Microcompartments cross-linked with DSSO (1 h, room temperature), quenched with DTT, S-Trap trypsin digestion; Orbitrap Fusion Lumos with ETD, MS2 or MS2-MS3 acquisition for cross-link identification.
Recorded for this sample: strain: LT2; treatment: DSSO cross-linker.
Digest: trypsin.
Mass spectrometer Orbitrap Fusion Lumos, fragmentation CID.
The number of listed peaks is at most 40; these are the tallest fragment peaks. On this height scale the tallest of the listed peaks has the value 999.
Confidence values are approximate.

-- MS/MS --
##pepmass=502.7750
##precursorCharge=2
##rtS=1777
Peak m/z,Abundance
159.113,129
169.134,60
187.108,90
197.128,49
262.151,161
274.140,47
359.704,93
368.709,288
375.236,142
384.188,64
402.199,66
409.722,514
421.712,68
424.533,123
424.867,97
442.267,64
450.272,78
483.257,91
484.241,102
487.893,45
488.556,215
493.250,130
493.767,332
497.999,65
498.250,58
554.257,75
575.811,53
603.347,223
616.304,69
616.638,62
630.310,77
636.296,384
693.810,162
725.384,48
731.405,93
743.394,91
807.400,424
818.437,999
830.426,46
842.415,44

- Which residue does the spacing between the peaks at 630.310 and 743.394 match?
  The two peaks differ by 113.084; this matches leucine or isoleucine (L/I), residue mass 113.084.

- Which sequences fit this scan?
  SVSQVEISR 0.90

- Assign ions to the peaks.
  159.113 a2, 187.108 b2, 262.151 y2, 274.140 b3, 375.236 y3, 384.188 b4-H2O, 402.199 b4, 409.722 y7++, 483.257 b5-H2O, 484.241 b5-NH3, 493.767 parent-H2O++, 603.347 y5, 630.310 b6, 725.384 b7-H2O, 731.405 y6, 743.394 b7, 818.437 y7, 830.426 b8

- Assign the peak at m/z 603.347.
  The m/z 603.347 peak is y5, meaning the last 5 residues (VEISR), charge 1+.

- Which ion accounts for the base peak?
  The peak at m/z 818.437 comes from y7, that is, the last 7 residues (SQVEISR), charge 1+.

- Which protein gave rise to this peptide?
  Phosphate propanoyltransferase (pduL, Q9XDN5, Salmonella typhimurium), residues 85 to 93 (other genes whose proteins hold it: 24).